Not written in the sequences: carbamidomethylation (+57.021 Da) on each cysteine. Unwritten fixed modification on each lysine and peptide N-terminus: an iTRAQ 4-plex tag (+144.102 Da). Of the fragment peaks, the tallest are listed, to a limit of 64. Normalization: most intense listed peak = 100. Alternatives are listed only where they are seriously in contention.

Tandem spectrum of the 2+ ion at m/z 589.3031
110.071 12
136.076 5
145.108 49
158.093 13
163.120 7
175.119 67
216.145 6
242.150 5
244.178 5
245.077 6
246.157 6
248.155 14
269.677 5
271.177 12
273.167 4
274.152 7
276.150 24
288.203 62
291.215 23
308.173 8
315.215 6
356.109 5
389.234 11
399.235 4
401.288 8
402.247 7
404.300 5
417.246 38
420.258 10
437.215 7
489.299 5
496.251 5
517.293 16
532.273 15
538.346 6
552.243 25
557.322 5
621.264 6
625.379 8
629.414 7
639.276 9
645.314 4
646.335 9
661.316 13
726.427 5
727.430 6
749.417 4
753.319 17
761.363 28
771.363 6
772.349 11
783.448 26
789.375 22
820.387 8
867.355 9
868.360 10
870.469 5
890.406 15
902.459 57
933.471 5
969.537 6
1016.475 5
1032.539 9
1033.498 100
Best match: MLQEDELR
Est. probability: 0.99
Competing matches: n/a
Elemental formula: C46[13C]3H84N13[15N]O17S; Calculated mass: 1176.5931 Da; Mass error: -1.2 ppm; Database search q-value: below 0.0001; Source protein: ADP-ribosylation factor 5 (Arf5, P84084); Position in protein: 110-117; Observed mass: 1176.592 Da
Explained peaks:
y1: 175.119
y2: 288.203
y7: 902.459
intact tag: 145.108
y3: 417.246
b5: 761.363
b1: 276.150
y6: 789.375
b3: 517.293
y4: 532.273
b6: 890.406
a1: 248.155
y1-NH3: 158.093
y5: 661.316
y2-NH3: 271.177
b2: 389.234
y6-NH3: 772.349
b4: 646.335
int. ED: 245.077
y6-H2O: 771.363
int. LQ: 242.150
a3: 489.299
y3-H2O: 399.235

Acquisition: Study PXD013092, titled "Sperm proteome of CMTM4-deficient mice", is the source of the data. The biological source of the sample is Mus musculus. Recorded for this sample: material: sperm; itraq mix: Cmtm4 knockout and wild type. The digest was prepared with trypsin. Instrument used: Q Exactive.